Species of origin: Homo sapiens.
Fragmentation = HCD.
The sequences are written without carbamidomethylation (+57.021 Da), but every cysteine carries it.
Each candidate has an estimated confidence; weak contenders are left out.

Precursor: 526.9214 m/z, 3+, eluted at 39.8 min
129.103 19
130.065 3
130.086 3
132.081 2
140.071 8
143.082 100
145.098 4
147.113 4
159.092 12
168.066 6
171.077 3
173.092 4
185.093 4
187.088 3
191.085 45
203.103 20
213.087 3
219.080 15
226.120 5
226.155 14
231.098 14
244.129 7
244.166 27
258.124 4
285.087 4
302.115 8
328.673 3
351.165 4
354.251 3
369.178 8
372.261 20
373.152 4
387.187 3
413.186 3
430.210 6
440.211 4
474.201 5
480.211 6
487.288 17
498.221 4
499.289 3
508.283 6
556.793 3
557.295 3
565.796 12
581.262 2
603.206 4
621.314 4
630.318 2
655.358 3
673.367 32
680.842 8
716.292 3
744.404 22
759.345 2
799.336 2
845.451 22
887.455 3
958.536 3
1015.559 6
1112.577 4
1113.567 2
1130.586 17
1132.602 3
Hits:
1) SMTEN[+0.9840]GLTAWDKPK (very strong, 99%)
Monoisotopic mass: 1577.7396 Da
Precursor mass error: +1.8 ppm
Explained intensity: 70%
Bonds covered: 12 of 13
Protein: Thyroid hormone receptor beta (THRB, P10828)
Taxon: Homo sapiens
Order taken from the database: S1-M2
Peak identities: y1-H2O at 129.103, y1-NH3 at 130.086, internal-TA-CO at 145.098, y1 at 147.113, imm. W at 159.092, internal-TA at 173.092, a2 at 191.085, internal-TE-CO at 203.103, internal-TE-H2O at 213.087, b2 at 219.080, y2-H2O at 226.155, internal-TE at 231.098, internal-DK at 244.129, y2 at 244.166, internal-AW at 258.124, b3-H2O at 302.115, y5-NH3²⁺ at 328.673, y3-H2O at 354.251, y3 at 372.261, internal-AWD at 373.152, internal-N[+0.9840]GLT at 387.187, internal-WDK at 430.210, internal-TAWD at 474.201, y4 at 487.288, y9²⁺ at 508.283, y10-H2O²⁺ at 556.793, y10-H2O²⁺+i at 557.295, y10²⁺ at 565.796, b6-H2O at 603.206, y11-H2O²⁺ at 621.314, y11²⁺ at 630.318, y5-H2O at 655.358, y5 at 673.367, y12²⁺ at 680.842, b7-H2O at 716.292, y6 at 744.404, y7 at 845.451, y8 at 958.536, y9 at 1015.559, y10-H2O at 1112.577, y10-NH3 at 1113.567, y10 at 1130.586